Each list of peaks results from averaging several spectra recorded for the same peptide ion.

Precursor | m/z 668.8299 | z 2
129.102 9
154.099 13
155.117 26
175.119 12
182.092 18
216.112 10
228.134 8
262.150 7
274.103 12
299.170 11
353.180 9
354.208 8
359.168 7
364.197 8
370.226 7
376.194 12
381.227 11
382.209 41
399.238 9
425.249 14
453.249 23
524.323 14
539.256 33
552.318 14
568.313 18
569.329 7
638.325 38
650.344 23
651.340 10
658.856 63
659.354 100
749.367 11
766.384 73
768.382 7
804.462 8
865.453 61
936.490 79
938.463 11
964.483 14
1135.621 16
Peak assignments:
659.354 → y6-NH3
964.483 → y8
175.119 → y1
274.103 → b3
804.462 → y7
Best match: SGEVC[Carbamidomethyl]KETLGTR
Reliability: 90%
Other contenders: none found
Theoretical neutral mass: 1335.6453 Da
Explained intensity: 17%
Bond coverage: 4 of 11
Species: Escherichia coli
Order taken from the database: S1-E3, K6-T11

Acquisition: The specimen is from Escherichia coli. These are HCD spectra.